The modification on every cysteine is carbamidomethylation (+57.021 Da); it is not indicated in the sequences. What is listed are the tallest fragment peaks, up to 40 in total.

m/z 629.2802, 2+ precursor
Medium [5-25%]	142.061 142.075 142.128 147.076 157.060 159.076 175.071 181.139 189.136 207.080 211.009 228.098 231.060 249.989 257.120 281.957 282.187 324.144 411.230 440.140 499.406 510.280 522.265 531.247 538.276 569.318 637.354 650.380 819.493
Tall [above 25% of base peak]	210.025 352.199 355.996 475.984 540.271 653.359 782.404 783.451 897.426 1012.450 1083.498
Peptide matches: {"SSADDEIEETR[Label:13C(6)]": "confident"}
Precursor mass error: -0.4 ppm
Explained intensity: 53%
Bonds covered: 9 of 10
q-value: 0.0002
Protein: Nuclear speckle splicing regulatory protein 1 (NSRP1, Q9H0G5)
Stretches of unproven order: none
Labelled peaks:
mz,ion
1012.450,y8
653.359,y5
897.426,y7
540.271,y4
1083.498,y9
782.404,y6
147.076,a2
228.098,b3-H2O
282.187,y2
175.071,b2
157.060,b2-H2O
411.230,y3
181.139,y1
231.060,internal DD
522.265,y4-H2O
159.076,internal SA

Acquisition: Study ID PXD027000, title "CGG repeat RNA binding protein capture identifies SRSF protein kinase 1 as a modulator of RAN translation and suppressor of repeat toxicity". The analysed material came from Homo sapiens. Sample details: strain: HEK293T; material: cells; extract: FLAG pull-down of PP7-tagged RNA. Proteolysis: trypsin. How were the spectra acquired? On Orbitrap Fusion, using HCD.